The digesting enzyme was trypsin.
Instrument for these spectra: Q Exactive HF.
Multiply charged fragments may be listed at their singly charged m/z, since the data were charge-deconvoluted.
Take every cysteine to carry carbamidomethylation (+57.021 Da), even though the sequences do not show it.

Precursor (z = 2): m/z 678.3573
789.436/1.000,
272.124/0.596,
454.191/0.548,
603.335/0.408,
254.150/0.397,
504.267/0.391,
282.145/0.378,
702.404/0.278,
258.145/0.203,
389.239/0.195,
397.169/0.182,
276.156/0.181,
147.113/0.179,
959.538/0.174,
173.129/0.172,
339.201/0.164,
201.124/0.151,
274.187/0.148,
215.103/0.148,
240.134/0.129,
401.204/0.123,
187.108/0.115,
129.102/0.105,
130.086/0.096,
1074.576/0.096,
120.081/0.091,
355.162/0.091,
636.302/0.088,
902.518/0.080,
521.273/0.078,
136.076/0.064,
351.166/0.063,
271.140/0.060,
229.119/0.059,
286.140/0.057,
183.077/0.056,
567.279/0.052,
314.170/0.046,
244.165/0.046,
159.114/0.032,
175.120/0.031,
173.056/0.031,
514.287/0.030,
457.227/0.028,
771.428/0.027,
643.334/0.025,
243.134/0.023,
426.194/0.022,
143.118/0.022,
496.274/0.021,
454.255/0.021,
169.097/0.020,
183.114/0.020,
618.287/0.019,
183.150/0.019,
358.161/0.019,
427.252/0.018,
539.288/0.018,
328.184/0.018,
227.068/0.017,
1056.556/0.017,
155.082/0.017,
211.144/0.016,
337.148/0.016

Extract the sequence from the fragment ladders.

The neutral mass calculated from the precursor m/z 678.3573 and charge 2+ is 1354.700 Da.

y series from the C-terminal end, starting value H2O + H+ (19.018):
y1 147.113: +128.095 = K
y2 276.156: +129.043 = E
y3 389.239: +113.083 = L/I
y4 504.267: +115.028 = D
y5 603.335: +99.068 = V
y6 702.404: +99.069 = V
y7 789.436: +87.032 = S
y8 902.518: +113.082 = L/I
y9 959.538: +57.020 = G
y10 1074.576: +115.038 = D
Spacing between the final y ion and MH+: 281.13 = a gap that this step does not resolve

b ions in order from the N-terminus, measured from a proton (1.007):
b(n) 183.077: +182.070 = a gap that this step does not resolve
b(n) 282.145: +99.068 = V
b(n) 397.169: +115.024 = D
b(n) 454.191: +57.022 = G
b(n) 567.279: +113.088 = L/I

The steps fix <182.070>VDGLSVVDLEK, where a mass stands for residues that they leave open. L is written for L/I.

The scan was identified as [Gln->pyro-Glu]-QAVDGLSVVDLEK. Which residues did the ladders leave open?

[Gln->pyro-Glu]-QA weighs 182.069, for the gap of 182.070.
Total: 1354.698 Da calculated, 1354.700 Da from the precursor.

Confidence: firm
Matched peaks: y7 at 789.436, internal VDG at 272.124, b5 at 454.191, y5 at 603.335, a3 at 254.150, y4 at 504.267, b3 at 282.145, y6 at 702.404, y2-H2O at 258.145, y3 at 389.239, b4 at 397.169, y2 at 276.156, y1 at 147.113, y9 at 959.538, internal LS-CO at 173.129, internal LS at 201.124, internal VD at 215.103, internal SVVD at 401.204, internal SV at 187.108, y1-H2O at 129.102, y1-NH3 at 130.086, y10 at 1074.576, b7-H2O at 636.302, y8 at 902.518, internal DL at 229.119, internal AVD at 286.140, b2 at 183.077, b6 at 567.279, internal VVD at 314.170, internal SV-CO at 159.114, internal DG at 173.056, internal VDLE at 457.227, y7-H2O at 771.428, internal LE at 243.134, internal SV-H2O at 169.097, internal LS-H2O at 183.114, internal DLE at 358.161, internal VVDL at 427.252, internal VDL at 328.184, y10-H2O at 1056.556, a2 at 155.082